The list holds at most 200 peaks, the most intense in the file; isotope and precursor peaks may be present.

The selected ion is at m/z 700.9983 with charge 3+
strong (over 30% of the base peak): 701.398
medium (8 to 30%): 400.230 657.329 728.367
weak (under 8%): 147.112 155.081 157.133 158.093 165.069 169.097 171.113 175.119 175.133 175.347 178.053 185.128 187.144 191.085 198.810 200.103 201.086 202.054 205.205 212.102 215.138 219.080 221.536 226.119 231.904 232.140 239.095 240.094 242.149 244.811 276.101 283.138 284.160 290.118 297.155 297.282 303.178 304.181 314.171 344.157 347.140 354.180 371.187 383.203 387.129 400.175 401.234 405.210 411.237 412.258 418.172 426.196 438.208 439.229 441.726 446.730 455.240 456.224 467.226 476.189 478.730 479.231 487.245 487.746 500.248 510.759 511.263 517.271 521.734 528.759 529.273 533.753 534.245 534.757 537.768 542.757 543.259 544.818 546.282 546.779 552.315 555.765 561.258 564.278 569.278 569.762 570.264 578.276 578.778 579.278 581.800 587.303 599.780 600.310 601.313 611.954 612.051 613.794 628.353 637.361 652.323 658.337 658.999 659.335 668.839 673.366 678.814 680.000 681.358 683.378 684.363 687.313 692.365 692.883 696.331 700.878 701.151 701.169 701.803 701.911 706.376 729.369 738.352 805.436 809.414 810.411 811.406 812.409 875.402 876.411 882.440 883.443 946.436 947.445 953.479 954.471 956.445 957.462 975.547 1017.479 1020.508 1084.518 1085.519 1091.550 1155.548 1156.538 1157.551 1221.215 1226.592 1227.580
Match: LTSHLEQM(ox)QAAM(ox)AGAEPAGR
Conf.: confident
Modified residues: oxidation on M8 and oxidation on M12
Chemical formula: C85H141N27O31S2
Intensity explained: 42%
Bond coverage: 17 of 19
Peaks accounted for: 158.093 is y1-NH3, 169.097 is int. PA, 175.119 is y1, 187.144 is a2, 191.085 is int. AM(ox)-CO, 200.103 is int. QA, 201.086 is int. AE, 215.138 is b2, 219.080 is int. AM(ox), 226.119 is int. PAG, 232.140 is y2, 276.101 is int. QM(ox), 284.160 is b3-H2O, 290.118 is int. AAM(ox), 303.178 is y3, 347.140 is int. M(ox)QA, 383.203 is y4-NH3, 400.230 is y4, 401.234 is y4 iso1, 405.210 is b7²⁺, 411.237 is a4, 418.172 is int. M(ox)QAA, 438.208 is y9²⁺, 439.229 is b4, 467.226 is int. SHLE, 478.730 is b8²⁺, 479.231 is b8²⁺ iso1, 529.273 is y5, 533.753 is b9-H2O²⁺, 534.245 is b9-NH3²⁺, 542.757 is b9²⁺, 543.259 is b9²⁺ iso1, 552.315 is b5, 569.278 is b10-H2O²⁺, 569.762 is b10-NH3²⁺, 570.264 is b10-NH3²⁺ iso1, 578.276 is b10²⁺, 578.778 is b10²⁺ iso1, 579.278 is b10²⁺ iso2, 600.310 is y6, 601.313 is y6 iso1, 613.794 is b11²⁺, 657.329 is y7, 658.337 is y7 iso1, 659.335 is y7 iso2, 681.358 is b6, 687.313 is b12²⁺, 728.367 is y8, 729.369 is y8 iso1, 809.414 is b7, 810.411 is b7 iso1, 811.406 is y9-CH4SO, 812.409 is y9-CH4SO iso1, 875.402 is y9, 876.411 is y9 iso1, 882.440 is y10-CH4SO, 883.443 is y10-CH4SO iso1, 946.436 is y10, 947.445 is y10 iso1, 953.479 is y11-CH4SO, 956.445 is b8, 1017.479 is y11, 1020.508 is b9-CH4SO, 1084.518 is b9, 1091.550 is b10-CH4SO, 1155.548 is b10, 1226.592 is b11

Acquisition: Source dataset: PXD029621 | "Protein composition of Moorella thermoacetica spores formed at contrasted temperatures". Sample origin: Moorella thermoacetica ATCC 39073. Sample details: strain: ATCC 39073; material: spores; treatment: sporulation at 55 °C; medium: meat liver agar; extract: total spore protein extract. Enzyme: trypsin. The measurements used Exactive Plus as the mass spectrometer and HCD for fragmentation.